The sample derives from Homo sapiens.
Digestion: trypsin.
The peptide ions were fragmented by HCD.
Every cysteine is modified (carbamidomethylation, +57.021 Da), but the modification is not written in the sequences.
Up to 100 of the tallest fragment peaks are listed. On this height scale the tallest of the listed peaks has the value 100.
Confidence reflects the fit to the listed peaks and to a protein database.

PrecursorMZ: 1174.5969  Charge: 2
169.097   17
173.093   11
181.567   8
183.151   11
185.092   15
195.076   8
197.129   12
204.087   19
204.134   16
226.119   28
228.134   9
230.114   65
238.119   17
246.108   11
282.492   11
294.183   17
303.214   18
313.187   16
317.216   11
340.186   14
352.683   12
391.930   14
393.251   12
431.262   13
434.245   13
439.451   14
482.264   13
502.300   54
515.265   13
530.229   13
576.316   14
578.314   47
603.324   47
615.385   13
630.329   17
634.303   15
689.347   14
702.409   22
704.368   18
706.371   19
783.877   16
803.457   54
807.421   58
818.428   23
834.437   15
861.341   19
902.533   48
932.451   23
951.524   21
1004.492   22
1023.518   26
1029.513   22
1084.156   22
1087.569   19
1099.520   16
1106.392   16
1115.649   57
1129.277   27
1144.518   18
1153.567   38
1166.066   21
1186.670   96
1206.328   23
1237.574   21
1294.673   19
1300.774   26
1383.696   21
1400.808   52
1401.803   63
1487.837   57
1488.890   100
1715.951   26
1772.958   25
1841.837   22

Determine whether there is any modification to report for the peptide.
No, none to report.

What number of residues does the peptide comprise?
Length: 23 residues.

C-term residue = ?
Lysine, i.e. K.

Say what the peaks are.
204.134: y2 +GK
317.216: y3 +L
431.262: y4 +N
502.300: y5 +A
615.385: y6 +L
702.409: y7 +S
803.457: y8 +T
902.533: y9 +V
1115.649: y11 +NV
1186.670: y12 +A
1400.808: y14 +TL
1487.837: y15 +S
1715.951: y17 +DL
1772.958: y18 +G
861.341: b8
173.093: a2
1166.066: parent-17(2+)
313.187: int(NVV)
1401.803: y14+i

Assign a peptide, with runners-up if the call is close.
AESCQGDLSTLANVVTSLANLGK
Conf.: secure, 99%

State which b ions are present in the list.
b8.

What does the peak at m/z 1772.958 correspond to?
m/z 1772.958 corresponds to y18, i.e. the last 18 residues (GDLSTLANVVTSLANLGK), charge 1+.

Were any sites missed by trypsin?
None present.

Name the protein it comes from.
Nuclear receptor subfamily 2 group C member 1 (NR2C1, P13056), residues 262 to 284.